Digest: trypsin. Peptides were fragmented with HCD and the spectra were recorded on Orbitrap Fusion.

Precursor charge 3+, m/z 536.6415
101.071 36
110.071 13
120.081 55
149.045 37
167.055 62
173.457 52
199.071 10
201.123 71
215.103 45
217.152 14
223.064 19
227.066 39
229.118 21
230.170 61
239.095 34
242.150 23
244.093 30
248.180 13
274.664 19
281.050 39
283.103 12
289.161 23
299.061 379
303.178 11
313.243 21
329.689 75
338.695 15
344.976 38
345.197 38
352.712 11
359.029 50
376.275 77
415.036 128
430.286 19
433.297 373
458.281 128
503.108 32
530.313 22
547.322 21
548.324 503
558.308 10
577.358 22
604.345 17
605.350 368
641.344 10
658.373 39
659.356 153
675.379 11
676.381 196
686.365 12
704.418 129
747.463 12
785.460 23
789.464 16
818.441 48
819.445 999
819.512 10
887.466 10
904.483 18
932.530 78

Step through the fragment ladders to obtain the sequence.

Taking the precursor at m/z 536.6415 with its charge of 3+, we get a neutral mass of 1606.903 Da.

The y ladder begins at 19.018 (water plus a proton) and is read from the C-terminus:
y1 376.275: +357.257 = K(+229.16)
y2 433.297: +57.022 = G
y3 548.324: +115.027 = D
y4 676.381: +128.057 = Q
y5 789.464: +113.083 = L/I
From the end of the y ladder to the whole peptide (MH+): 818.45 = a gap (residues unknown)

The b-ion series, read from the N-terminus, with a start of 1.007 (one proton):
b1 345.197: +344.190 = D with the terminal +229.16
b2 458.281: +113.084 = L/I
b3 605.350: +147.069 = F
b4 704.418: +99.068 = V
b5 819.445: +115.027 = D
b6 932.530: +113.085 = L/I

Spectrum assigned to (+229.16)-DLFVDIQDGK(+229.16) (calc. 1606.897 Da). The mass differences alone cannot distinguish L from I.

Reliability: very strong, 99%
Peaks accounted for: b5 = 819.445 | y3 = 548.324 | y2 = 433.297 | b3 = 605.350 | y4 = 676.381 | y4-17 = 659.356 | b4 = 704.418 | b2 = 458.281 | b6 = 932.530 | y1 = 376.275 | y4-18^2+ = 329.689 | internal-DI-28 = 201.123 | cleaved tag = 230.170 | imm(F) = 120.081 | internal-VD = 215.103 | y4-18 = 658.373 | b1 = 345.197 | imm(Q) = 101.071 | internal-QD = 244.093 | internal-IQ = 242.150 | y3-18 = 530.313 | a3 = 577.358 | internal-DI = 229.118 | y3^2+ = 274.664 | a2 = 430.286 | y5 = 789.464 | y4^2+ = 338.695 | y2^2+ = 217.152 | y6-17 = 887.466